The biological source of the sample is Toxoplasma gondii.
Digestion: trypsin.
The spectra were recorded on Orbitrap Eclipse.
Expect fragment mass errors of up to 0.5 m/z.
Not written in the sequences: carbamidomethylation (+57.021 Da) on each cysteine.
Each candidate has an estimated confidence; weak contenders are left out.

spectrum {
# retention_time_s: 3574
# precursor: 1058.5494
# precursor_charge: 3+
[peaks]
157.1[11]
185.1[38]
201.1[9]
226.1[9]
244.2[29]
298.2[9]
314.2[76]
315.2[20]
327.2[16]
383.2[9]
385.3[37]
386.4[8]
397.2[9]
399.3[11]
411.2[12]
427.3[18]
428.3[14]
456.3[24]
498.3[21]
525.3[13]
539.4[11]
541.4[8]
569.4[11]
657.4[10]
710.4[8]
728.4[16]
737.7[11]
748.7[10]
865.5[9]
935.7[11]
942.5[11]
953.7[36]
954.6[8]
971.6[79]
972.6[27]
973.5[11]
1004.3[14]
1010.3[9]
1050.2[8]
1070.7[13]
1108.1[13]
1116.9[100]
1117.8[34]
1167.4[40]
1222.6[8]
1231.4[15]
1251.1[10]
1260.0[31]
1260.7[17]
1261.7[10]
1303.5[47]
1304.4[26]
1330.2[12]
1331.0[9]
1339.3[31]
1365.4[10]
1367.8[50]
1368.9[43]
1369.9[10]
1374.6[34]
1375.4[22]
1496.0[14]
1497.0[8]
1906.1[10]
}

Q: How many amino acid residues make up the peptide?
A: Its length is 32 residues.

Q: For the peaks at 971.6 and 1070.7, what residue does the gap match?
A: Difference 99.1, in line with valine (V) (residue mass 99.1).

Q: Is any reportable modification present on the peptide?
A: No modifications to list.

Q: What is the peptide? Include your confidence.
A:
1. IAEIAASGQTPQTPALEKPAEVPGTNSAEAPK - 99%

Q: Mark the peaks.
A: 244.2 [y2+]; 971.6 [y10+]; 1070.7 [y11+]; 1367.8 [y14+]; 748.7 [y15++]; 1906.1 [y19+]; 953.7 [y19++]; 1004.3 [y20++]; 1116.9 [y22++]; 1231.4 [y24++]; 1260.0 [y25++]; 1303.5 [y26++]; 1374.6 [y28++]; 185.1 [b2+]; 314.2 [b3+]; 427.3 [b4+]; 498.3 [b5+]; 569.4 [b6+]; 942.5 [b10+]; 226.1 [y2-H2O+]; 298.2 [y3-NH3+]; 157.1 [a2+]; 399.3 [a4+]; 541.4 [a6+]; 1167.4 [y23++ or b12+]; 972.6 [y10+ isotope]; 1368.9 [y14+ isotope]

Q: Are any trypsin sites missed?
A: Zero missed sites.

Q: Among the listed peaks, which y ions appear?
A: y2, y10, y11, y14, y15, y19, y20, y22, y24, y25, y26 and y28.